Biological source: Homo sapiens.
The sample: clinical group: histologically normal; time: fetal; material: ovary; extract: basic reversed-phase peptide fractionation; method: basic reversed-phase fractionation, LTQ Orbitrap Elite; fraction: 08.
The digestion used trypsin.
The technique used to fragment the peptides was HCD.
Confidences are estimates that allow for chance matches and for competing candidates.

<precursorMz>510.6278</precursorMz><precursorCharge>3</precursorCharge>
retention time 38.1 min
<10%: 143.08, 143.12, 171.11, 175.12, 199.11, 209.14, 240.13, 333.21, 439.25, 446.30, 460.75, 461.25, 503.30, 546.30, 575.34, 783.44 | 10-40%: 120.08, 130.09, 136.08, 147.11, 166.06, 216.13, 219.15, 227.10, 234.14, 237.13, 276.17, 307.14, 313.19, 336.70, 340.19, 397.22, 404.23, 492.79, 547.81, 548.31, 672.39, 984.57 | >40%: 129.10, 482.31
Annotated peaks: y1 +K (147.11), y2 +S (234.14), y3 +V (333.21), y4 +I (446.30), y5 +E (575.34), y6 +P (672.39), y6²⁺ (336.70), y9 +PSK (984.57), y9²⁺ (492.79), b1 +(carb)-V (143.08), b4 +FKQ (546.30), y1-H2O (129.10), y1-NH3 (130.09), y2-H2O (216.13), y10-H2O²⁺ (547.81), y10-NH3²⁺ (548.31), int PSK (313.19), int PEI (340.19), int FKQ (404.23), int PEIV (439.25), Imm-F (120.08)
Possible identities:
1. (carb)-VFKQPSKPEIVSK: near certain, 99%
PTMs: carbamylation on the N-terminus; Molecular formula: C70H116N18O20; Error: +0.2 ppm; Share of listed intensity explained: 62%; Cleavages seen: 8 of 12; From protein: CD166 antigen (ALCAM, Q13740); Residues: 130-142; Stretches of unproven order: F2-Q4, P5-K7